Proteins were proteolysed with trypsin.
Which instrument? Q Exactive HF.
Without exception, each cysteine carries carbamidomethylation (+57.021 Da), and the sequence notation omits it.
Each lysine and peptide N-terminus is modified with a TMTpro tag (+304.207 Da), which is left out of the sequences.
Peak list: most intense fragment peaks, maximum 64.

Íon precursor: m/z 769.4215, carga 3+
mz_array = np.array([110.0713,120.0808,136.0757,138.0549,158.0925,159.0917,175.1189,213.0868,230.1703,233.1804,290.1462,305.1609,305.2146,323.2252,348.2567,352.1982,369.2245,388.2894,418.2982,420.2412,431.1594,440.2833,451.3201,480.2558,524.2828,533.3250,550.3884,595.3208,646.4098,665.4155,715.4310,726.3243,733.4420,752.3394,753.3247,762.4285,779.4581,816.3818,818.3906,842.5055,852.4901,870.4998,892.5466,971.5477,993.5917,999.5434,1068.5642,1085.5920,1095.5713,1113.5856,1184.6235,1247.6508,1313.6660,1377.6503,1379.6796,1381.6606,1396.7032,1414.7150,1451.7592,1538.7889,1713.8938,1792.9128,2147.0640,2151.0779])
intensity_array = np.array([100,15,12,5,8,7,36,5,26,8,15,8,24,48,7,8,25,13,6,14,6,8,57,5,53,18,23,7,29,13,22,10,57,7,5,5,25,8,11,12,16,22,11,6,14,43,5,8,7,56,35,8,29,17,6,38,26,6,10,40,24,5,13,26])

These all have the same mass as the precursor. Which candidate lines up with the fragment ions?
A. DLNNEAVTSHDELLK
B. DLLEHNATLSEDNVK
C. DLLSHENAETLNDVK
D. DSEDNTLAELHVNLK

DLLSHENAETLNDVK, choice C. Matched b and y ion counts: 3 for A, 6 for B, 16 for C and 2 for D.

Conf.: 99%
Matched peaks:
ion	m/z
H immonium	110.0713
whole tag	305.2146
b(1)	420.2412
y(1)	451.3201
b(2)	533.3250
y(2)	550.3884
b(3)	646.4098
y(3)	665.4155
b(4)-H2O	715.4310
b(4)	733.4420
y(4)-NH3	762.4285
y(4)	779.4581
a(5)	842.5055
b(5)-H2O	852.4901
b(5)	870.4998
y(5)	892.5466
a(6)	971.5477
y(6)	993.5917
b(6)	999.5434
a(7)	1085.5920
b(7)-H2O	1095.5713
b(7)	1113.5856
b(8)	1184.6235
b(9)	1313.6660
b(10)-H2O	1396.7032
b(10)	1414.7150